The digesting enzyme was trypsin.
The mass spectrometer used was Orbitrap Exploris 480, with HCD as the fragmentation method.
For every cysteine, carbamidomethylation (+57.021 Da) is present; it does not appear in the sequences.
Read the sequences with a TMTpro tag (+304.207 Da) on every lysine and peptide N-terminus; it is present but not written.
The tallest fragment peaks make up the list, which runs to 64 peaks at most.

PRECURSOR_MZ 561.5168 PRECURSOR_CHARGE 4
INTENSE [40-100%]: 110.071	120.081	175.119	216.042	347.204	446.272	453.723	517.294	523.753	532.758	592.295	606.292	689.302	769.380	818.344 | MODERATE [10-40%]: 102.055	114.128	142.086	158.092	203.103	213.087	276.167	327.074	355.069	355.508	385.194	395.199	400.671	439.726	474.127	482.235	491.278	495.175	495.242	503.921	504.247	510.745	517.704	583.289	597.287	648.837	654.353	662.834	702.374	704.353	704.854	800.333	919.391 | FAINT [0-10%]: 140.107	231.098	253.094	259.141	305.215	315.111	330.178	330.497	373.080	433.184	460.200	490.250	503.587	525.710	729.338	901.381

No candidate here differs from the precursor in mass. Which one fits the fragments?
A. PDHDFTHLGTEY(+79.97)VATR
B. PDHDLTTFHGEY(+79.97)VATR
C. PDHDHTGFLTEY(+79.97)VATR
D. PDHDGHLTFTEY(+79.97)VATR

Best fit: C

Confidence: 99%
Ions assigned: [(175.119, "y1"), (276.167, "y2"), (347.204, "y3"), (446.272, "y4"), (689.302, "y5"), (818.344, "y6"), (919.391, "y7"), (460.200, "y7²⁺"), (517.294, "b2"), (654.353, "b3"), (769.380, "b4"), (385.194, "b4²⁺"), (453.723, "b5²⁺"), (504.247, "b6²⁺"), (532.758, "b7²⁺"), (355.508, "b7³⁺"), (606.292, "b8²⁺"), (662.834, "b9²⁺"), (158.092, "y1-NH3"), (259.141, "y2-NH3"), (330.178, "y3-NH3"), (800.333, "y6-H2O"), (400.671, "y6-H2O²⁺"), (901.381, "y7-H2O"), (495.242, "b6-H2O²⁺"), (523.753, "b7-H2O²⁺"), (597.287, "b8-H2O²⁺"), (704.353, "b10-H2O²⁺"), (203.103, "internal TE-CO"), (213.087, "internal TE-H2O"), (231.098, "internal TE"), (253.094, "internal DH"), (355.069, "internal EY(+79.97)-H2O"), (373.080, "internal EY(+79.97)"), (474.127, "internal TEY(+79.97)"), (102.055, "imm E"), (110.071, "imm H"), (120.081, "imm F"), (216.042, "imm Y(ph)"), (305.215, "cleaved tag"), (704.854, "b10-H2O²⁺ iso1")]